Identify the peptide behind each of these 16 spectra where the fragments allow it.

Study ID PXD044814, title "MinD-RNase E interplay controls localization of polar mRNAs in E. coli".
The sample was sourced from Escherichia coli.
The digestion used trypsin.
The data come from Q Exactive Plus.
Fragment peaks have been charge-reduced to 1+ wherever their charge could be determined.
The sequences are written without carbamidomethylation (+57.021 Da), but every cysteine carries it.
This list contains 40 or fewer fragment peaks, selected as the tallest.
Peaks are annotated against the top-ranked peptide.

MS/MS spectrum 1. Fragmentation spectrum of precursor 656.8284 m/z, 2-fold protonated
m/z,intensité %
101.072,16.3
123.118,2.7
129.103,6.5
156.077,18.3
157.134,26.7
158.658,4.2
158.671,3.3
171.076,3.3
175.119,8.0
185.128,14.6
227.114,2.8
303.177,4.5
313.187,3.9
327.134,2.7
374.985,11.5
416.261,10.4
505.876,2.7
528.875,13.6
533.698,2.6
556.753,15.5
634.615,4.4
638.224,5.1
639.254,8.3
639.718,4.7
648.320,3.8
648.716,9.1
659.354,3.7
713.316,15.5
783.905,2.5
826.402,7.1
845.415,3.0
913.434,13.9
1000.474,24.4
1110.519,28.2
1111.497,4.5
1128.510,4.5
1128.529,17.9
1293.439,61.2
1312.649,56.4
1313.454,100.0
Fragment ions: 156.077 = y1, 227.114 = y2, 713.316 = y6, 826.402 = y7, 913.434 = y8, 1000.474 = y9, 1128.529 = y10, 185.128 = b2, 313.187 = b3, 1110.519 = y10-H2O, 1111.497 = y10-NH3, 157.134 = a2, 648.320 = p-NH3++, 1312.649 = p, 101.072 = imm Q
Call: ALQSSINEDKAH
Reliability: 99%
Backbone bonds with an ion: 7 of 11 | Observed mass: 1311.642 Da

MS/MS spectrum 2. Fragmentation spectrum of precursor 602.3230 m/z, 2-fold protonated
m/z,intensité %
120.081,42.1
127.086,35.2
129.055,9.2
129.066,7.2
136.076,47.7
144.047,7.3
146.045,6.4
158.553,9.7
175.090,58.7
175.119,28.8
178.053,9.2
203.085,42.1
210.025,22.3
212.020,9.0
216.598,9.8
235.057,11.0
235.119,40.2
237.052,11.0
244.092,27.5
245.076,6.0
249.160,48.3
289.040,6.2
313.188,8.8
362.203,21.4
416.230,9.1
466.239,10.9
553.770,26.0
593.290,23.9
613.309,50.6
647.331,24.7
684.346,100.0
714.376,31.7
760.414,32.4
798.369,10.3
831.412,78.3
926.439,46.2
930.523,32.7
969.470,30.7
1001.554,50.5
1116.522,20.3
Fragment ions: 362.203 = y3, 647.331 = y6, 760.414 = y7, 930.523 = y9, 1001.554 = y10, 203.085 = b2, 175.090 = a2
Call: AMAGLIDGISQK
Reliability: 90%
Backbone bonds with an ion: 5 of 11 | Observed mass: 1202.631 Da

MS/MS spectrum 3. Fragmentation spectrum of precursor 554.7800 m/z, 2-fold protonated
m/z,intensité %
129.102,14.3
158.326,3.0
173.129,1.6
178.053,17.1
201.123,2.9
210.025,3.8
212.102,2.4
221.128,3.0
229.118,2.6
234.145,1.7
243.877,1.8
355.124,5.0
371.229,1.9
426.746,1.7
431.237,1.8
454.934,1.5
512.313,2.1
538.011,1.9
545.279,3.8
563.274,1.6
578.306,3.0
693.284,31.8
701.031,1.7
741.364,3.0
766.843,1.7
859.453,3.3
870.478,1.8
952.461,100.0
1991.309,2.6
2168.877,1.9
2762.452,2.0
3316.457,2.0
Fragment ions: 431.237 = y4, 578.306 = y5, 741.364 = y6, 952.461 = y8, 129.102 = a2, 212.102 = internal PN
Call: GVPNYFGAQR
Reliability: 90%
Backbone bonds with an ion: 4 of 9 | Observed mass: 1107.545 Da

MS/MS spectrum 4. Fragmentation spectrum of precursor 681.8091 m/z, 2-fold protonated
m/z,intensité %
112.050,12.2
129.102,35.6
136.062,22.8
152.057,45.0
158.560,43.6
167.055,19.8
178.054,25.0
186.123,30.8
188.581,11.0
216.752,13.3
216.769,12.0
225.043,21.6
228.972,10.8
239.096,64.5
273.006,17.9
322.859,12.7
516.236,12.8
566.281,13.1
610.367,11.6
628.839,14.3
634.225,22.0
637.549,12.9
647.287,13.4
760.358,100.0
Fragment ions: 516.236 = y4, 760.358 = y6, 186.123 = a2
Call: NVNGAM[+15.9949]PFPEDR
Reliability: 60%
Next best: anything else, probability 40%
Observed mass: 1361.604 Da

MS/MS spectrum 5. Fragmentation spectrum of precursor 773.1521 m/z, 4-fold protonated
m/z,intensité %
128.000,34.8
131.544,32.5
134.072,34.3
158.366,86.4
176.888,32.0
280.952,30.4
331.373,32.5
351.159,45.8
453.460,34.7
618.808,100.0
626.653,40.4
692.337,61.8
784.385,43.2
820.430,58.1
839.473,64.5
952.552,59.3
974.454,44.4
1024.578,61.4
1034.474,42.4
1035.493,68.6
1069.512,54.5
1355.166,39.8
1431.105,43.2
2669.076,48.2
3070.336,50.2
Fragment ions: 618.808 = y11++, 692.337 = y12++, 784.385 = y14++, 1069.512 = y20++, 839.473 = b9, 952.552 = b10
Call: GGTRIPISGIAGDQQAALFGQLCVKEGM[+15.9949]AK
Reliability: 60%
Next best: anything else, probability 40%
Observed mass: 3088.579 Da

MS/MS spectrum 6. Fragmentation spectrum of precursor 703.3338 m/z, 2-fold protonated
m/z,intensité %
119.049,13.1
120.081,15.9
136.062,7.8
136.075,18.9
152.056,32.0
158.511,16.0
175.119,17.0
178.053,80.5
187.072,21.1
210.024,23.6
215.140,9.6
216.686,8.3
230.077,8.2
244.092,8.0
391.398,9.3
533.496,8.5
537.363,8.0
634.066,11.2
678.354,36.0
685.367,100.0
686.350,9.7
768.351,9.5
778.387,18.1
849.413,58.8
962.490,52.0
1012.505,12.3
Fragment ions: 175.119 = y1, 778.387 = y6, 849.413 = y7, 962.490 = y8, 187.072 = b2, 244.092 = b3
Call: ADGEALAEEMTLR
Reliability: 99%
Backbone bonds with an ion: 6 of 12 | Observed mass: 1404.653 Da

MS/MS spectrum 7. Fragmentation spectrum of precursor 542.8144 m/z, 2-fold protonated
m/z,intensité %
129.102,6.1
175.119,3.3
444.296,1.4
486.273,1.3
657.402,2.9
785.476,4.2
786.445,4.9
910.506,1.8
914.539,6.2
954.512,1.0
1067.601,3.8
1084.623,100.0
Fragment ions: 175.119 = y1, 444.296 = y3, 785.476 = y6, 486.273 = y8++, 910.506 = b8, 954.512 = y8-NH3, 1084.623 = p
Call: IGENINIRR
Reliability: 90%
Backbone bonds with an ion: 4 of 8 | Observed mass: 1083.614 Da

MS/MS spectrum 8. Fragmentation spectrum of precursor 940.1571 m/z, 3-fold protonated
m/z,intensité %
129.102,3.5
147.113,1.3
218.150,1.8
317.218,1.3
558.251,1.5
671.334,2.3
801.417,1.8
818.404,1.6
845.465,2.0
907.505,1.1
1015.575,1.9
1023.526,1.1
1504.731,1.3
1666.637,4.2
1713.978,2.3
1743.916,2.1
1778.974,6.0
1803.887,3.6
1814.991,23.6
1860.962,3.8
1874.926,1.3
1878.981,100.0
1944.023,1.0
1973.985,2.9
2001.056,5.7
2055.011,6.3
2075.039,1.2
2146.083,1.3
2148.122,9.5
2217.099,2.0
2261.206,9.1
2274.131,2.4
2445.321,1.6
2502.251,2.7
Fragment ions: 147.113 = y1, 218.150 = y2, 317.218 = y3, 845.465 = y9, 1015.575 = y11, 1743.916 = y18, 1944.023 = y20, 2001.056 = y21, 2148.122 = y22, 2261.206 = y23, 558.251 = b6, 671.334 = b7, 818.404 = b8, 1504.731 = b15, 1803.887 = b18, 1874.926 = b19, 1973.985 = b20, 2075.039 = b21, 2146.083 = b22, 2217.099 = b23, 2274.131 = b24, 2502.251 = b26, 129.102 = y1-H2O
Call: AGDEGKLFGSIGTRDIADAVTAAGVEVAK
Reliability: 99%
Backbone bonds with an ion: 16 of 28 | Observed mass: 2817.449 Da

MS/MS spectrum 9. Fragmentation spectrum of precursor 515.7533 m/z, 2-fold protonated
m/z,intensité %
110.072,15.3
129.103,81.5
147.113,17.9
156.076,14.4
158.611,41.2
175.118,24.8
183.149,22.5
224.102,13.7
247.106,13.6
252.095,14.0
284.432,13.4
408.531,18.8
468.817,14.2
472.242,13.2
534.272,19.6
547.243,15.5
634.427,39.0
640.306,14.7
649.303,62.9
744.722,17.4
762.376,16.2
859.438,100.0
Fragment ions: 147.113 = y1, 534.272 = y4, 649.303 = y5, 762.376 = y6, 859.438 = y7, 129.103 = y1-H2O, 252.095 = b3-NH3
Call: NGPLDCVQK
Reliability: 99%
Backbone bonds with an ion: 5 of 8 | Observed mass: 1029.492 Da

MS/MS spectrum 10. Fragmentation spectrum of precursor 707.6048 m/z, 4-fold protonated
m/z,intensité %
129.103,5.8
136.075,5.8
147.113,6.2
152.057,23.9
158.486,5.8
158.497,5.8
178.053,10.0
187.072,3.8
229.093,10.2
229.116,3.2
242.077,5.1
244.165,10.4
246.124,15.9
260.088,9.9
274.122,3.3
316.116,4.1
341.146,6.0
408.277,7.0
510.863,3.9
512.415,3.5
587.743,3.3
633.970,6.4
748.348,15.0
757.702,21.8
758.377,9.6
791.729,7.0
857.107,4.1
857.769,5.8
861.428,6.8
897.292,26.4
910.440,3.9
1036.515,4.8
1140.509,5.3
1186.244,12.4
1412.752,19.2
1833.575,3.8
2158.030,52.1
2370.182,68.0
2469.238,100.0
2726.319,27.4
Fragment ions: 861.428 = y15++, 2158.030 = y19, 757.702 = y20+++, 2370.182 = y21, 2469.238 = y22, 260.088 = b3, 910.440 = y16-NH3++, 242.077 = b3-H2O, 341.146 = b4-H2O, 187.072 = internal DA, 136.075 = imm Y
Call: DGSVVVLGYTDRIGSDAYNQGLSERR
Reliability: 60%
Next best: anything else, probability 40%
Observed mass: 2826.390 Da

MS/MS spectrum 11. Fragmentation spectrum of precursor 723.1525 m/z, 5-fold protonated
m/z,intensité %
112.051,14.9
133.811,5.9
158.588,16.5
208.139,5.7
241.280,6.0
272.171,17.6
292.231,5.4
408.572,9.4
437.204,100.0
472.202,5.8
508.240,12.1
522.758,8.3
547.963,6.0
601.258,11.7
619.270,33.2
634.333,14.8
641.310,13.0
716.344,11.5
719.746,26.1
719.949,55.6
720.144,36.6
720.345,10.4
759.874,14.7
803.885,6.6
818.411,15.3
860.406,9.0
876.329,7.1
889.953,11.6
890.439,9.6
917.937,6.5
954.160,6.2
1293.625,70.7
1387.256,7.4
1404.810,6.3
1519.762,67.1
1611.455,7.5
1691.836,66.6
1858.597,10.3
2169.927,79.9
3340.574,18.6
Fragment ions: 272.171 = y2, 1691.836 = y16, 889.953 = y17++, 1293.625 = b11, 759.874 = b14++, 860.406 = b16++, 3340.574 = b32, 719.746 = p-NH3^5, 719.949 = p-NH3^5 13C, 720.144 = p-NH3^5 13C2, 720.345 = p-NH3^5 13C3
Call: RDVRPPAGWEEPGASNNSGDNGSPKAPRPVDEPR
Reliability: 60%
Next best: anything else, probability 40%
Observed mass: 3610.726 Da

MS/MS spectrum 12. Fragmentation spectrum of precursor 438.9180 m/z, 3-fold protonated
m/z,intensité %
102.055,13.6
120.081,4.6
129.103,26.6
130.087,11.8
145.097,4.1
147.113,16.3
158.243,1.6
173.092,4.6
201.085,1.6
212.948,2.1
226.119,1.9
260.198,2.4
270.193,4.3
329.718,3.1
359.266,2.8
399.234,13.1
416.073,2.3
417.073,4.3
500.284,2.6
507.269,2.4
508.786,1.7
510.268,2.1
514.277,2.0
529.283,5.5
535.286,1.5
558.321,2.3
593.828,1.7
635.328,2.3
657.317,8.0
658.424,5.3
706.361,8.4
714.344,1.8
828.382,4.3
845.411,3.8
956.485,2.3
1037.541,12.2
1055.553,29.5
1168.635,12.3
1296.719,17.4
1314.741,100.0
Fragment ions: 147.113 = y1, 260.198 = y2, 359.266 = y3, 658.424 = y6, 329.718 = y6++, 270.193 = b2, 399.234 = b3, 657.317 = b5, 714.344 = b6, 828.382 = b7, 956.485 = b8, 1055.553 = b9, 1168.635 = b10, 129.103 = y1-H2O, 130.087 = y1-NH3, 514.277 = y9-H2O++, 510.268 = b4-H2O, 1037.541 = b9-H2O, 1314.741 = p, 102.055 = imm E
Call: RLEEEGNKVLK
Reliability: 99%
Backbone bonds with an ion: 8 of 10 | Observed mass: 1313.732 Da

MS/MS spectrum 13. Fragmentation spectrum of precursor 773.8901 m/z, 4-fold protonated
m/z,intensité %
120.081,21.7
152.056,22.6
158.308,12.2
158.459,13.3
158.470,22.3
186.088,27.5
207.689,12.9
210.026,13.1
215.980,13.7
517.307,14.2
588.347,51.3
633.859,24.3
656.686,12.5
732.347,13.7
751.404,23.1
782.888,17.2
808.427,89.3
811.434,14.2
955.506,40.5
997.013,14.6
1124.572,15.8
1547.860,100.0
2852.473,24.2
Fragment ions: 517.307 = y4, 588.347 = y5, 751.404 = y6, 808.427 = y7, 955.506 = y8, 186.088 = b2, 782.888 = b15++, 120.081 = imm F
Call: GQESEVTGVKIHAEVPLSEM[+15.9949]FGYATQLR
Reliability: 90%
Backbone bonds with an ion: 7 of 27 | Observed mass: 3091.531 Da

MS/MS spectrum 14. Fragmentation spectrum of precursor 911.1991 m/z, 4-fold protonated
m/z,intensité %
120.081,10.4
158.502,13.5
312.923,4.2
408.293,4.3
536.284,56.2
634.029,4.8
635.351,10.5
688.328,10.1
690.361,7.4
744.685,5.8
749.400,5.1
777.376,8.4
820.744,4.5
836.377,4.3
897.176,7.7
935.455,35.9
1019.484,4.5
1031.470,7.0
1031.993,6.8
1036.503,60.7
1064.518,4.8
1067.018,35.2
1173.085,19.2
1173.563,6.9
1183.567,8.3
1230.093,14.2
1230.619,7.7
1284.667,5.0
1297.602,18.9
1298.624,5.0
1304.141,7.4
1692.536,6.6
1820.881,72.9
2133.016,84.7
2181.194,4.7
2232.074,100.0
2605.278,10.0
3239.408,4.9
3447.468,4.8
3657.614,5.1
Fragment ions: 536.284 = y4, 635.351 = y5, 749.400 = y6, 935.455 = y8, 1036.503 = y9, 1183.567 = y10, 1297.602 = y11, 2133.016 = b18, 1067.018 = b18++, 2232.074 = b19, 744.685 = b19+++, 1173.085 = b20++, 1230.093 = b21++, 1019.484 = y9-NH3, 120.081 = imm F
Call: SLKFETERHEFPNFQGNAVINFTDANVPYTR
Reliability: 90%
Backbone bonds with an ion: 9 of 30 | Observed mass: 3640.767 Da

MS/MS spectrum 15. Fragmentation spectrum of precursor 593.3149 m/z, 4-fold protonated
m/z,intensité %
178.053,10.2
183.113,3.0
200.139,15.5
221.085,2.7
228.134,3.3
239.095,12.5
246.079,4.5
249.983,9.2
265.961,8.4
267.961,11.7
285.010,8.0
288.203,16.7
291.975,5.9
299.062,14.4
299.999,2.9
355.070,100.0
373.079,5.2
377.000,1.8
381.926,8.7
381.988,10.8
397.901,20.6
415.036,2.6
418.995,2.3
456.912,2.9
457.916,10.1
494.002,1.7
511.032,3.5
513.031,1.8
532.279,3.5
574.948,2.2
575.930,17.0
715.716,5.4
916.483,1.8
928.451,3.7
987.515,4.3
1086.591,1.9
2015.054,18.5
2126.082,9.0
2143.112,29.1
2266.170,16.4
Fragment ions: 288.203 = y2, 916.483 = y7, 987.515 = y8, 1086.591 = y9, 2015.054 = y17, 2143.112 = y18, 228.134 = b2, 2126.082 = y18-NH3, 200.139 = a2
Call: NLQDSLRTQEVVAQEQKDLR
Reliability: 90%
Backbone bonds with an ion: 6 of 19 | Observed mass: 2369.230 Da

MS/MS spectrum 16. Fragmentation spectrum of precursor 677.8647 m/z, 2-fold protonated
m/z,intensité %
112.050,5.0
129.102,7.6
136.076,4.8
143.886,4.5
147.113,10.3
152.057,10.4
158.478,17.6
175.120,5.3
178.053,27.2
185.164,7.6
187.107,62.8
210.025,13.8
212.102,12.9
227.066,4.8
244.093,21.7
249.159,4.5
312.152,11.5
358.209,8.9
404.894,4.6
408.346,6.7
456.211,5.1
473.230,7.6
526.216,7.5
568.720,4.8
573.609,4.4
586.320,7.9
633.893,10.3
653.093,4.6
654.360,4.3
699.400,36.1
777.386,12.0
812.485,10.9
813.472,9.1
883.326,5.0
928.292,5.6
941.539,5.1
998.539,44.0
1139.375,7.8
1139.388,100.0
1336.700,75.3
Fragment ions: 147.113 = y1, 358.209 = y3, 473.230 = y4, 586.320 = y5, 699.400 = y6, 812.485 = y7, 941.539 = y8, 998.539 = y9, 244.093 = b2, 129.102 = y1-H2O, 456.211 = y4-NH3, 227.066 = b2-NH3, 526.216 = b5-NH3
Call: QDIGEILIDNPK
Reliability: 99%
Backbone bonds with an ion: 9 of 11 | Observed mass: 1353.715 Da